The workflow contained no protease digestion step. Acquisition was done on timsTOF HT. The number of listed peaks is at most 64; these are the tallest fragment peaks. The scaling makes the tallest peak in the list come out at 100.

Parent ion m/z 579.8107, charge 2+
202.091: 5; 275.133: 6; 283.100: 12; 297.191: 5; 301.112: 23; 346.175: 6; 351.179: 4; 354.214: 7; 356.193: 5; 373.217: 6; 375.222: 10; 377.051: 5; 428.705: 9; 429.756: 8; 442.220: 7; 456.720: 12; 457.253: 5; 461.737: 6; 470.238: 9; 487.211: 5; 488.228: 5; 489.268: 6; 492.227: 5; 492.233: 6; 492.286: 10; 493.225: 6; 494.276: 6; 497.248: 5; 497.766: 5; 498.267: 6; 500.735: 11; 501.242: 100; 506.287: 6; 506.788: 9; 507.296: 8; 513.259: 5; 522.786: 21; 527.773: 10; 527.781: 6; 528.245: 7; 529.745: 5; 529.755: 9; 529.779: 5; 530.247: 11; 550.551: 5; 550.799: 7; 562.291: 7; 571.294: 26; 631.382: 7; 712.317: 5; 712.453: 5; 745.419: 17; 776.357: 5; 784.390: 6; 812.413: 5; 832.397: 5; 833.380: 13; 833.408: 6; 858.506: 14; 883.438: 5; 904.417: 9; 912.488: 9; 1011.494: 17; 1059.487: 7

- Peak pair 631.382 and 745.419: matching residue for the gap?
  gap=114.037; residue=asparagine (N); residue mass=114.043

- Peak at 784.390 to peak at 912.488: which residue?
  The match is lysine (K): gap 128.098, residue mass 128.095.

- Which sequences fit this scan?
  NGEINGAKKVE, 0.99

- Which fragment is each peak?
  precursor-NH3^2 571.294, b3 301.112, y10^2 522.786, y7 745.419, y8 858.506, b3-H2O 283.100, y3 375.222, b9 912.488, y8^2 429.756, b5 528.245, y6 631.382, y7^2 373.217, b8 784.390, y9^2 494.276, b10-NH3^2 13C 498.267, b10^2 506.287, int(INGA) 356.193, b10-NH3^2 497.766